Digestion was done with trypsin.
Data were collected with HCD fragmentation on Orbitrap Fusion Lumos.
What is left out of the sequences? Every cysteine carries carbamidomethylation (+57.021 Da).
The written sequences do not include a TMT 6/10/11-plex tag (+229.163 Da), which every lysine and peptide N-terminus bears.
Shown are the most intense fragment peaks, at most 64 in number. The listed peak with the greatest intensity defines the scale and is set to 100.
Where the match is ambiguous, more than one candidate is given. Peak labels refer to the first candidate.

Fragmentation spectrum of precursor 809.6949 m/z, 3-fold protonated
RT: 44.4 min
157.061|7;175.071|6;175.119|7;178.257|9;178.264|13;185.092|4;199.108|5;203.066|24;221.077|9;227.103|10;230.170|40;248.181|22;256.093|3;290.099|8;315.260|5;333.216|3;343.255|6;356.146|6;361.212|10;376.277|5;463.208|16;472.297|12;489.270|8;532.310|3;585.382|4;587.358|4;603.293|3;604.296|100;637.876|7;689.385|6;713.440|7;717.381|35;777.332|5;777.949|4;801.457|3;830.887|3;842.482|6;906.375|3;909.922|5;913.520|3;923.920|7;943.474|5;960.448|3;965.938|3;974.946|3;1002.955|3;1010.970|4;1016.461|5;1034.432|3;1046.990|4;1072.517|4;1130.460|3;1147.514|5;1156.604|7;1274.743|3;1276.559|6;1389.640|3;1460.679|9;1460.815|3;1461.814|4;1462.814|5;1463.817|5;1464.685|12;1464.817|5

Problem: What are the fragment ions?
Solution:
  221.077 y2 +DS
  361.212 b1 +M
  489.270 b2 +Q
  604.296 b3 +D
  717.381 b4 +I
  943.474 b6 +PE
  1072.517 b7 +E
  1389.640 b10 +TES
  830.887 b12 2+ +RD
  923.920 b14 2+ +GE
  203.066 y2-H2O
  290.099 y3-H2O
  965.938 b15-NH3 2+
  1016.461 b16-NH3 2+
  333.216 a1
  689.385 a4
  199.108 internal-PE-CO
  227.103 internal-PE
  356.146 internal-PEE
  230.170 tag ion

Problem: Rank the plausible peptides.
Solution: MQDIPEETESRDGETTASDS
Confidence: very strong
Likely co-fragmented peptide: LELQEAQDQCR (2+), giving y1 175.119, y3 463.208, b2 472.297, b3 585.382, b4 713.440, y6 777.332, b5 842.482, y7 906.375, b6 913.520, y8 1034.432, y9 1147.514, b8 1156.604, y10 1276.559